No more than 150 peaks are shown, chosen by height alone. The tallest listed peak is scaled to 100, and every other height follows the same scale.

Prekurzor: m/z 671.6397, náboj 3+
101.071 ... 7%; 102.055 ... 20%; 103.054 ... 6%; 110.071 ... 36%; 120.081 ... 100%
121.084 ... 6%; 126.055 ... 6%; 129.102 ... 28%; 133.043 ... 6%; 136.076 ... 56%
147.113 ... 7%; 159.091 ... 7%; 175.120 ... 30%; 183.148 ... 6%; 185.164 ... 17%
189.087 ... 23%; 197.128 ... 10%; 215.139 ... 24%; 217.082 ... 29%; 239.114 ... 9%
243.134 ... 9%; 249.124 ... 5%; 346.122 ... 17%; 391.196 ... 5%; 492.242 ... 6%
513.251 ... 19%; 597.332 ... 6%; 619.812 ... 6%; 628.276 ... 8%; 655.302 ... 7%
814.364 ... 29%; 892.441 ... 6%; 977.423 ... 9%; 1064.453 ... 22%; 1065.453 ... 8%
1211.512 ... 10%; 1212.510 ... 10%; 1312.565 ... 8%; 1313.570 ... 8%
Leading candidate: SEEIEITFSYWDGSGHR 99%
Molecular formula: C89H125N23O31 | Share of listed intensity explained: 80% | Cleavages seen: 10 of 16 | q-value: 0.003 | Protein: Protein FAM50A (FAM50A, Q14320) | Location: 196-212 | Observed mass: 2011.897 Da | Stretches of unproven order: S1-E2, I4-I6, G13-H16
Identified fragments: 102.055 = immonium E | 110.071 = immonium H | 120.081 = immonium F | 121.084 = immonium F isotope | 136.076 = immonium Y | 159.091 = immonium W | 175.120 = y1 | 189.087 = a2 | 197.128 = internal IT-H2O | 215.139 = internal IT | 217.082 = b2 | 243.134 = internal EI | 249.124 = internal TF | 346.122 = b3 | 513.251 = y5 | 628.276 = y6 | 814.364 = y7 | 977.423 = y8 | 1064.453 = y9 | 1065.453 = y9 isotope | 1211.512 = y10 | 1212.510 = y10 isotope | 1312.565 = y11 | 1313.570 = y11 isotope

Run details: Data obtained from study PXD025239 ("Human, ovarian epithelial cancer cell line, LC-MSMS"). The sample comes from Homo sapiens. The study asks which proteins bind the secreted ECM1a isoform in ovarian cancer cells, comparing wild-type ECM1a with a mutant form. HA-tagged ECM1a-WT or ECM1a-MT was pulled down with anti-HA antibody from total lysates or membrane fractions of ECM1-silenced HeyA8 cells expressing each form, or from membrane fractions of parental HeyA8 cells treated with conditioned medium from those cells. Co-IP products were separated by SDS-PAGE and gel bands were analysed by LC-MS/MS. The sample: strain: HeyA8; material: cells; genotype: parental (endogenous ECM1); treatment: conditioned medium from ECM1a wild type cells; extract: anti-HA co-IP, membrane fraction. The enzyme used for digestion was trypsin. Instrument: Q Exactive; fragmentation: HCD.